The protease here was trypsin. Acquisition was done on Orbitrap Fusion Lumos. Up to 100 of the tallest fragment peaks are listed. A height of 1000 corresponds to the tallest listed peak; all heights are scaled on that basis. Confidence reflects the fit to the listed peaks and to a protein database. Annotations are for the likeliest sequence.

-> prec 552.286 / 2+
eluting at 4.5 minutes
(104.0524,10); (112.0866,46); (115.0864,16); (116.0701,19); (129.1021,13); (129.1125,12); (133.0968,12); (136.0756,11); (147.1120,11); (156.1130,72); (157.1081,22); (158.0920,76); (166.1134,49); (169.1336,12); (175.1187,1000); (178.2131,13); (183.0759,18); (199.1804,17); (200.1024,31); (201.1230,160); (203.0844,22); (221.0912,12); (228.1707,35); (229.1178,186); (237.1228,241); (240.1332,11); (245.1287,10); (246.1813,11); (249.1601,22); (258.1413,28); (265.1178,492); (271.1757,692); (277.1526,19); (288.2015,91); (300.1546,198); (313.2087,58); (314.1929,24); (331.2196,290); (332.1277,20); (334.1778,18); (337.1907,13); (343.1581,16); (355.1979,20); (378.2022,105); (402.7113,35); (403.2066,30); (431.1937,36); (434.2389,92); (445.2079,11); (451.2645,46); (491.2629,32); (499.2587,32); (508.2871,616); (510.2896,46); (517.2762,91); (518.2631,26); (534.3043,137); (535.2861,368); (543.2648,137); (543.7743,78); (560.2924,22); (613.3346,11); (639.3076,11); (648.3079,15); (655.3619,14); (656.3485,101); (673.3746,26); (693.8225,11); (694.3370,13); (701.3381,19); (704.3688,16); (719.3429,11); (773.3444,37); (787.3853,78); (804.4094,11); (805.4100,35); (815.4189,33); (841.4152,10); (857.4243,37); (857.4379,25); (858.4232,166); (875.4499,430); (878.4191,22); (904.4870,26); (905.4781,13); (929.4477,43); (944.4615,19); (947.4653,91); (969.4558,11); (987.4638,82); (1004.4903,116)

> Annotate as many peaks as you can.
| m/z | ion |
|---|---|
| 175.1187 | y1 |
| 331.2196 | y2 |
| 560.2924 | y4 |
| 673.3746 | y5 |
| 337.1907 | y5++ |
| 804.4094 | y6 |
| 402.7113 | y6++ |
| 875.4499 | y7 |
| 1004.4903 | y8 |
| 229.1178 | b2 |
| 300.1546 | b3 |
| 431.1937 | b4 |
| 773.3444 | b7 |
| 929.4477 | b8 |
| 157.1081 | y1-H2O |
| 158.0920 | y1-NH3 |
| 313.2087 | y2-H2O |
| 314.1929 | y2-NH3 |
| 543.2648 | y4-NH3 |
| 655.3619 | y5-H2O |
| 656.3485 | y5-NH3 |
| 787.3853 | y6-NH3 |
| 857.4379 | y7-H2O |
| 858.4232 | y7-NH3 |
| 987.4638 | y8-NH3 |
| 201.1230 | a2 |
| 543.7743 | precursor-NH3++ |
| 203.0844 | internal AM |
| 332.1277 | internal EAM |
| 343.1581 | internal LND |
| 445.2079 | internal EAML |
| 499.2587 | internal LNDR |
| 104.0524 | Imm-M |
| 112.0866 | Imm-R-NH3 |
| 129.1125 | Imm-R |

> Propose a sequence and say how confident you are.
VEAMLNDRR
Probability correct: 0.99

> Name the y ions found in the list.
y1, y2, y4, y5, y6, y7 and y8.

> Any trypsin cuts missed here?
1, C-terminal to R8.

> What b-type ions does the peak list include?
b2, b3, b4, b7 and b8.

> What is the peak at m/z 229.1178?
m/z 229.1178: b2, the first 2 residues (VE), charge 1+.